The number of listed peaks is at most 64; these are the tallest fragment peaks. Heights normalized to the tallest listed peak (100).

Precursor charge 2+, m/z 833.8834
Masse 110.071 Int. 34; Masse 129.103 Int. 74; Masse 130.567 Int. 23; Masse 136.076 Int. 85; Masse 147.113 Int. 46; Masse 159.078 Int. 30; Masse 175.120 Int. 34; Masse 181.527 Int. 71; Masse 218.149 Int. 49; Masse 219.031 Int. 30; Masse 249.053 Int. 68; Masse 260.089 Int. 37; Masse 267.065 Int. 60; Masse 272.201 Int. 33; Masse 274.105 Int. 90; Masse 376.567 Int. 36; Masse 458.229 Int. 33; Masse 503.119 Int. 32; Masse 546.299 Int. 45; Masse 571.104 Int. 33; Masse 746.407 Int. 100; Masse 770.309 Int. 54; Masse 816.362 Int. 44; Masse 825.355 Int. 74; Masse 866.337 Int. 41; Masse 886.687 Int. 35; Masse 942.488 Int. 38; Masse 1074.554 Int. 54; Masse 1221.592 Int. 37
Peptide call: TGDATM(ox)DNVSLQEAAK (high, 99%)
Modifications: oxidation on M6
Molecular formula: C66H111N19O29S
Calculated mass: 1665.7516 Da
Precursor error: +0.4 ppm
Matched intensity: 47%
Cleavages seen: 8 of 15
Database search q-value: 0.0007
Measured neutral mass: 1665.752 Da
Residues whose order the peaks leave open: T1-G2, A4-T5, D7-V9, S10-L11, Q12-A14
Fragment matches: 129.103 y1-H2O, 147.113 y1, 159.078 b2, 218.149 y2, 274.105 b3, 458.229 int(SLQE), 546.299 y5, 746.407 y7, 825.355 precursor-NH3²⁺, 942.488 y9-NH3, 1074.554 y10, 1221.592 y11

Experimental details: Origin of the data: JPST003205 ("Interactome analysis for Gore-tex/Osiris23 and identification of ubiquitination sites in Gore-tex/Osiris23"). Organism of origin: Drosophila melanogaster. The study asks how the ER protein Gore-tex/Osiris23 (Gox) drives nanopore formation in Drosophila olfactory hair cuticle through ER-phagy and endocytosis. Affinity purification mass spectrometry of tagged Gox expressed in S2 cells was used to find interacting proteins, and a PTM analysis mapped Gox ubiquitination sites. Digested with trypsin.